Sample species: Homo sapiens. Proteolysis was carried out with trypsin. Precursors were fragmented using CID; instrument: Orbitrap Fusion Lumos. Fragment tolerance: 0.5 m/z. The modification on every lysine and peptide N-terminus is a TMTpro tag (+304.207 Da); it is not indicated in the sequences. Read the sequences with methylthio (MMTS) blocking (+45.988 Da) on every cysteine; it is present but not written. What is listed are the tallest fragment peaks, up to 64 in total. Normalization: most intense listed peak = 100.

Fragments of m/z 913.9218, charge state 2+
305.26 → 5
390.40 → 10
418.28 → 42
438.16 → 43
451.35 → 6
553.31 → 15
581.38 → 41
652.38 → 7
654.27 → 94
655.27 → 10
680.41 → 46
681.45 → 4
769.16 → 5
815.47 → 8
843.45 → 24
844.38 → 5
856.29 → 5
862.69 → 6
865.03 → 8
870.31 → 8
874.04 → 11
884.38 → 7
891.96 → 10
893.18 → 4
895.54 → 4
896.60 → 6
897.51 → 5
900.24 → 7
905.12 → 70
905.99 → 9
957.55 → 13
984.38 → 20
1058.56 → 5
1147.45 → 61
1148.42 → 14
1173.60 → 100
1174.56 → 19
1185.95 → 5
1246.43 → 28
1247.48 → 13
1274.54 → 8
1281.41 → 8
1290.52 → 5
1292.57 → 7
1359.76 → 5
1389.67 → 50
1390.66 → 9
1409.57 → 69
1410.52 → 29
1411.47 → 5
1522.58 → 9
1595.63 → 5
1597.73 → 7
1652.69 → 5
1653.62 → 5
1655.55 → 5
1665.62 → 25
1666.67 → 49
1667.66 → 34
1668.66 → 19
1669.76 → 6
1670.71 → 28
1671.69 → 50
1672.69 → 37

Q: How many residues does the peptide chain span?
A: A total of 12 residues.

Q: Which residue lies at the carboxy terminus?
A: Arginine (R).

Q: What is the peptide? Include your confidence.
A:
- LYVYNTDTDNCR [0.99]

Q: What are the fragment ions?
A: 1173.60 b7, 654.27 y5, 905.12 precursor-H2O 2+, 1409.57 y11, 1147.45 y9, 1389.67 b9, 680.41 b3, 438.16 y3, 418.28 b1, 581.38 b2, 1410.52 y11 M+1, 1246.43 y10, 843.45 b4, 984.38 y8, 1174.56 b7 M+1, 553.31 a2 or y4, 1148.42 y9 M+1, 957.55 b5, 1247.48 y10 M+1, 655.27 y5 M+1, 390.40 a1, 1390.66 b9 M+1, 870.31 y7, 815.47 a4, 1274.54 b8, 652.38 a3, 1652.69 b11, 769.16 y6, 1653.62 b11 M+1, 844.38 b4 M+1, 1058.56 b6, 681.45 b3 M+1